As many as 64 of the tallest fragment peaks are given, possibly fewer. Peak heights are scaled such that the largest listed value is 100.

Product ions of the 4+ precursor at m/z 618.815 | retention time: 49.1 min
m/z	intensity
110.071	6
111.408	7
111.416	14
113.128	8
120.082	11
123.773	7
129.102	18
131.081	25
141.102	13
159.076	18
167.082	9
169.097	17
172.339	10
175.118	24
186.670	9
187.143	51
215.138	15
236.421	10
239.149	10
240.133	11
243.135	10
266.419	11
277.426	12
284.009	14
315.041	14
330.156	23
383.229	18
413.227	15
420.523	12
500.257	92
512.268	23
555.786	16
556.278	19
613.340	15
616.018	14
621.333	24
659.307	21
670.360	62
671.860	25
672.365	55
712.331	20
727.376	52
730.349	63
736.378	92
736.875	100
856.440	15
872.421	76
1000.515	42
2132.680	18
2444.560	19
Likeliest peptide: ASPATIEM(+15.99)AIETLQKSDGLSTHR (firm, 99%)
Elemental formula: C103H174N30O38S
Organism: Homo sapiens
Precursor neutral mass: 2471.231 Da
Residues the ladder does not order: A1-S2, P3-I10, L13-Q14, S16-D17, T21-H22
Assigned peaks:
736.875  y13^2 13C
500.257  y4
736.378  y13^2
872.421  y8
670.360  y6
727.376  y13-H2O^2
187.143  int TI-CO
1000.515  y9
131.081  a2
671.860  y12^2
175.118  y1
621.333  y11^2
512.268  int PATIE
659.307  int PATIEM(+15.99)
556.278  y10-NH3^2
383.229  int PATI
159.076  b2
169.097  int PA
555.786  y10-H2O^2
613.340  y5
413.227  y3
215.138  int TI
141.102  int PA-CO
243.135  int IE
110.071  imm H

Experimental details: The sample material stems from Homo sapiens. Peptides were generated by digestion with trypsin. How were the ions fragmented? By HCD.